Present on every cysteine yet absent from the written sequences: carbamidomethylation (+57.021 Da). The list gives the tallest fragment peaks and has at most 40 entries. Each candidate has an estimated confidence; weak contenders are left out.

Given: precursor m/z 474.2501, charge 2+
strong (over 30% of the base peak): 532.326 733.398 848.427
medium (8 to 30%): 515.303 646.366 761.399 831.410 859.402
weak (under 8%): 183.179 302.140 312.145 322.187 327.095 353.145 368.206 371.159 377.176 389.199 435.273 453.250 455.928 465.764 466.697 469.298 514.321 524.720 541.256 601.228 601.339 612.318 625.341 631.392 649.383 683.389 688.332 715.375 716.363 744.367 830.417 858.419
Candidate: VDSNPLFR
Match confidence: firm, 99%
Close rivals: none
Formula: C42H66N12O13; Monoisotopic mass: 946.4872 Da; Share of listed intensity explained: 81%; Backbone bonds with an ion: 6 of 7; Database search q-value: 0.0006; Precursor neutral mass: 946.486 Da; Stretches of unproven order: F7-R8
Fragment ions: y7 at 848.43, y6 at 733.40, y4 at 532.33, y5 at 646.37, y4-NH3 at 515.30, y7-NH3 at 831.41, y3 at 435.27, y7-H2O at 830.42, y6-NH3 at 716.36, y2 at 322.19, b3 at 302.14

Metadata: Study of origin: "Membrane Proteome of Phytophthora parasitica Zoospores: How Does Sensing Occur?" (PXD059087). Material from Phytophthora nicotianae was analysed. Sample conditions: material: zoospore cell body membrane fraction; time: zoospore stage; medium: V8 liquid medium, then 2% water agar for 7 days, zoospores released in water; extract: membrane-enriched (Mem-PER), SDS-PAGE gel band in-gel tryptic digest. Protease used: trypsin. For these measurements the instrument was timsTOF Pro.